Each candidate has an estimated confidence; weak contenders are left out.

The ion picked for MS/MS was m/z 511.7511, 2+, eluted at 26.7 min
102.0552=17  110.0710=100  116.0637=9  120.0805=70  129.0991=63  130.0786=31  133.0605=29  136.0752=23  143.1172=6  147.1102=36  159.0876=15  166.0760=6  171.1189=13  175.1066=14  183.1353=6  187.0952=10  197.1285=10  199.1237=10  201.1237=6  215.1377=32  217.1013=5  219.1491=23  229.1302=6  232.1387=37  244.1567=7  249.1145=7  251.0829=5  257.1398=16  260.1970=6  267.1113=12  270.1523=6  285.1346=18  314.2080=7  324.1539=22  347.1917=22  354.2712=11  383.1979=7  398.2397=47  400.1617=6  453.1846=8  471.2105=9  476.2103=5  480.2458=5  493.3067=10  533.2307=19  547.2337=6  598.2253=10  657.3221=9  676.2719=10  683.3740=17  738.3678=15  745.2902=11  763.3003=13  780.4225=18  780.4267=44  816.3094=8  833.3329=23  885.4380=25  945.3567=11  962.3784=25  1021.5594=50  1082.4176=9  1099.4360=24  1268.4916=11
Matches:
#1 HFDFESLK [fairly high]
Modifications: none
Molecular formula: C48H67N11O14
Monoisotopic mass: 1021.4869 Da
Precursor error: +0.7 ppm
Explained intensity: 30%
Bond coverage: 7 of 7
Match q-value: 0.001
Precursor neutral mass: 1021.488 Da
Fragment annotation:
110.0710 immonium H
120.0805 immonium F
147.1102 y1
885.4380 y7
285.1346 b2
102.0552 immonium E
257.1398 a2
738.3678 y6
763.3003 b6
745.2902 b6-H2O
676.2719 b5
260.1970 y2
400.1617 b3
547.2337 b4
Probable co-eluting peptide: VFWHEGENGEDGR, 3+, precursor 511.22. Ions: y2 232.1387, y4 476.2103, y5 533.2307, y8 833.3329, y9 962.3784, y10 1099.4360

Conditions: Protease used: trypsin.